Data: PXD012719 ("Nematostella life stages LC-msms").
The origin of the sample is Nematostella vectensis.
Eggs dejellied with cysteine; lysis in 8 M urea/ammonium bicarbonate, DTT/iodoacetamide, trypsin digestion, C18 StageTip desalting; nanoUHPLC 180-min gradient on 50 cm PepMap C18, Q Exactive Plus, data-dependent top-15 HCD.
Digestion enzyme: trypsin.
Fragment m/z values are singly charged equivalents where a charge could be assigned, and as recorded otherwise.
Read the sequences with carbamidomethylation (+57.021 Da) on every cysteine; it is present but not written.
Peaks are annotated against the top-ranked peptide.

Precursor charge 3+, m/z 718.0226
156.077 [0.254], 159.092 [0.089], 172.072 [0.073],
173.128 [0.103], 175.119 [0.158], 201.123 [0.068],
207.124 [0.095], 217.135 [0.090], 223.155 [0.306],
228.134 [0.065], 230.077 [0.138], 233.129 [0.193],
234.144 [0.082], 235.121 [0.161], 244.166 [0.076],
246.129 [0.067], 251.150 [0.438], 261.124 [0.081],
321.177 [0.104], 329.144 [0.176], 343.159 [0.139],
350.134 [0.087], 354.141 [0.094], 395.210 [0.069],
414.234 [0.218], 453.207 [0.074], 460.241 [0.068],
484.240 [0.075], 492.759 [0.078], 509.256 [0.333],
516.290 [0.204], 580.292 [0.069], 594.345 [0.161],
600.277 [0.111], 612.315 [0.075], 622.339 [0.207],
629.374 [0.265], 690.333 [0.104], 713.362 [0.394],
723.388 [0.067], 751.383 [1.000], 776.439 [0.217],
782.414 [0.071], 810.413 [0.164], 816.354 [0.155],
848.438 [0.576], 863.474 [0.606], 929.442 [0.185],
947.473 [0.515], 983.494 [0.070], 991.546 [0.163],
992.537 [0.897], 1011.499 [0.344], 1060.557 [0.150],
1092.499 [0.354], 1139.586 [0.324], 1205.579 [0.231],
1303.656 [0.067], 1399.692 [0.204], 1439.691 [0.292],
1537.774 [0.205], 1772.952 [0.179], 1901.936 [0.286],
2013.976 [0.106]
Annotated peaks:
y2 +SK	234.144
y3 +S	321.177
y4 +Y	484.240
y7 +SNM	816.354
y8 +I	929.442
y9 +Y	1092.499
y10 +L	1205.579
y12 +PH	1439.691
b2 +HL	251.150
b4 +SD	453.207
b5 +F	600.277
b6 +L	713.362
b7 +P	810.413
b8 +H	947.473
b9 +L	1060.557
b10^2 +Y	612.315
b13 +ISN	1537.774
a2	223.155
a7	782.414
internal SDF	350.134
Peptide: HLSDFLPHLYISNMYSSK
How sure: 0.99
Next best: none
Modifications: none
Formula: C99H146N24O28S
Theoretical neutral mass: 2151.0459 Da
Intensity explained: 31%
Bonds covered: 13 of 17
Precursor neutral mass: 2151.046 Da